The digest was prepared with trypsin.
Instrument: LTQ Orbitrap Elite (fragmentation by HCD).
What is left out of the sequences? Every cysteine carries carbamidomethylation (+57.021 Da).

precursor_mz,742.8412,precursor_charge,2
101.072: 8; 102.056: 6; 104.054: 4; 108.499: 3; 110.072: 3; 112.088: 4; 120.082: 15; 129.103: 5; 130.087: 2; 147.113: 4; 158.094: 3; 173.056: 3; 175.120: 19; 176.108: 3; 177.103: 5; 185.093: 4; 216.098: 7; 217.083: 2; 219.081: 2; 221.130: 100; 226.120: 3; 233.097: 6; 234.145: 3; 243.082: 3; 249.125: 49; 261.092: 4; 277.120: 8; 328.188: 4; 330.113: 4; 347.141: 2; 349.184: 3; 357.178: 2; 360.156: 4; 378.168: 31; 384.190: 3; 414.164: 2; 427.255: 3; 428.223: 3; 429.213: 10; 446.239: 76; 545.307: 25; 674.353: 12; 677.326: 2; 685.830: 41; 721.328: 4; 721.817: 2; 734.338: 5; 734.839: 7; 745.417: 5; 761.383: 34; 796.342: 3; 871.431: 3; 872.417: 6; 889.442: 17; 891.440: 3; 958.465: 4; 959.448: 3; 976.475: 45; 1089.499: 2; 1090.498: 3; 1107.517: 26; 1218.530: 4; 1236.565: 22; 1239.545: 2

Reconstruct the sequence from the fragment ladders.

For the precursor at m/z 742.8412 in charge state 2+, the neutral mass is 1483.668 Da.

From the C-terminus, the y series, with water plus one proton (19.018) as its origin:
y1 175.120: +156.102 = R
y3 349.184: +174.064 = tentatively S + S
y4 446.239: +97.055 = P
y5 545.307: +99.068 = V
y6 674.353: +129.046 = E
y7 761.383: +87.030 = S
y8 889.442: +128.059 = Q
y9 976.475: +87.033 = S
y10 1107.517: +131.042 = M
y11 1236.565: +129.048 = E
Step from the last y ion to MH+: 248.11 = maybe F + T; order not shown

b series (read from the N-terminus; start 1.007, a proton):
b2 249.125: +248.118 = maybe F + T; order not shown
b3 378.168: +129.043 = E

These steps get as far as [gap 248.118]EMSQSEVP[gap 174.064]R, leaving the gaps open.

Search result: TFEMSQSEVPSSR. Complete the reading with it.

The gap of 248.118 is TF, calculated 248.116.
The gap of 174.064 is SS, calculated 174.064.
Whole peptide: calculated 1483.661 Da, measured 1483.668.

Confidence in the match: almost certain, 99%
Ions assigned:
- y1, 175.12
- y3, 349.18
- y4, 446.24
- y5, 545.31
- y6, 674.35
- y7, 761.38
- y8, 889.44
- y9, 976.48
- y10, 1107.52
- y11, 1236.57
- b2, 249.13
- b3, 378.17
- y1-NH3, 158.09
- y4-NH3, 429.21
- y8-H2O, 871.43
- y8-NH3, 872.42
- y9-H2O, 958.47
- y9-NH3, 959.45
- y10-H2O, 1089.50
- y10-NH3, 1090.50
- b3-H2O, 360.16
- a2, 221.13
- internal PS, 185.09
- internal SQ, 216.10
- internal SE, 217.08
- internal MS, 219.08
- internal EM-CO, 233.10
- internal EM-H2O, 243.08
- internal EM, 261.09
- internal FE, 277.12
- internal MSQ, 347.14
- imm(Q), 101.07
- imm(E), 102.06
- imm(M), 104.05
- imm(R-NH3), 112.09
- imm(F), 120.08